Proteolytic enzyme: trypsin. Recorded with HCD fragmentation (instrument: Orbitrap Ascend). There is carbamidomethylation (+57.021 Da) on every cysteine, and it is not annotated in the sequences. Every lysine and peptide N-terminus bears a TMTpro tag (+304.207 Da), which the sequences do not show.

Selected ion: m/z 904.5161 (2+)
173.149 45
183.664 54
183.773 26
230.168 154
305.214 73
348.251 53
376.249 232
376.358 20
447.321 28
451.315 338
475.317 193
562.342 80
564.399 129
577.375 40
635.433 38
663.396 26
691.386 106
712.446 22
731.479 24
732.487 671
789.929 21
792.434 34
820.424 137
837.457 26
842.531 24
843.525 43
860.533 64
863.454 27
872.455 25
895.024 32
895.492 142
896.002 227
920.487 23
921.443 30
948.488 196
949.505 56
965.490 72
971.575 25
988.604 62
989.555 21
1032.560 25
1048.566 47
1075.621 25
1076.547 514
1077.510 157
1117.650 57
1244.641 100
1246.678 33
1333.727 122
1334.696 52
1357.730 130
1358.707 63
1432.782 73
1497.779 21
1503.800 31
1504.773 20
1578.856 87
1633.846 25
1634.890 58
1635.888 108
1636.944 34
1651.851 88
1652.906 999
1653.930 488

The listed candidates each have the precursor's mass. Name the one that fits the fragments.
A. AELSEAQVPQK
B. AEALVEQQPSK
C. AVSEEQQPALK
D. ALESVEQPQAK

C
Looking at matched b and y ions, we get 4 for A, 4 for B, 18 for C and 4 for D.

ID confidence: 99%
Ions assigned:
305.214,whole tag
348.251,a1
376.249,b1
447.321,a2
451.315,y1
475.317,b2
562.342,b3
564.399,y2
635.433,y3
663.396,a4
691.386,b4
732.487,y4
792.434,a5
820.424,b5
843.525,y5-NH3
860.533,y5
896.002,p-NH3 2+
920.487,a6
948.488,b6
971.575,y6-NH3
988.604,y6
1076.547,b7
1117.650,y7
1244.641,b9
1246.678,y8
1333.727,y9
1357.730,b10
1432.782,y10